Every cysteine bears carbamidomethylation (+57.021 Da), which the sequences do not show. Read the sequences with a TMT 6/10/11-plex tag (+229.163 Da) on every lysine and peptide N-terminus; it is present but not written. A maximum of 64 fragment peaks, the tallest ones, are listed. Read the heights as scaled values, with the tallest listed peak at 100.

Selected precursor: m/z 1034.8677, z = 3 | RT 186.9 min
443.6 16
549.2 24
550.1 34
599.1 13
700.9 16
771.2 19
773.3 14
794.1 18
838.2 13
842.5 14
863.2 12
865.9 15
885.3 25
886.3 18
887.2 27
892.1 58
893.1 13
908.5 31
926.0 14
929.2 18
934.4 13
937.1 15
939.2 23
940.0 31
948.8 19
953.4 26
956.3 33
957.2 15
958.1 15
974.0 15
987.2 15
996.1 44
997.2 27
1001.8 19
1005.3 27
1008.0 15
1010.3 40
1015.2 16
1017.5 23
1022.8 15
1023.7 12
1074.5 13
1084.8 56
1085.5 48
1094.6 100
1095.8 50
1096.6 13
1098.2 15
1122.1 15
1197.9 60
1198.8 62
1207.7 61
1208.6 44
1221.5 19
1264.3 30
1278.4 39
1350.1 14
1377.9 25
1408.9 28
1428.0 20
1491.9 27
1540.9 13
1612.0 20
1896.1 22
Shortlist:
- MPEN[Deamidated]ALAQINDLANGILGEDMINFLR (low)
- MPENALAQIN[Deamidated]DLANGILGEDMINFLR (very low)
- MPENALAQ[Deamidated]INDLANGILGEDMINFLR (very low)
These differ only in where the modification sits.
Observed mass: 3101.581 Da
Peak annotations, taking the likeliest candidate: 549.2 y4, 887.2 y16-H2O^2, 892.1 b15^2, 908.5 y7, 948.8 b16^2, 953.4 y17^2, 996.1 b17-H2O^2, 1005.3 b17^2, 1094.6 y9, 1098.2 b19^2, 1198.8 b9, 1207.7 y10, 1208.6 y10 iso1, 1221.5 b21^2, 1377.9 y12, 1428.0 b11, 1491.9 y13, 1540.9 b12, 1612.0 b13, 1896.1 b16

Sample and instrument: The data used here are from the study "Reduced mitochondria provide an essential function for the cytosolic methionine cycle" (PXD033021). Origin (species): Paratrimastix pyriformis. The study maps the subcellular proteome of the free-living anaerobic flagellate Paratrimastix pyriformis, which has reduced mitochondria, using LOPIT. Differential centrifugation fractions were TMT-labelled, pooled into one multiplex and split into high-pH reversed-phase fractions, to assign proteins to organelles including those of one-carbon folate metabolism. Recorded for this sample: material: cells; tmt channels: differential centrifugation subcellular fractions (LOPIT). The peptides come from proteins digested with trypsin. MS2 spectra: CID, acquired on Orbitrap Fusion. Fragment m/z values are accurate only to about 0.5.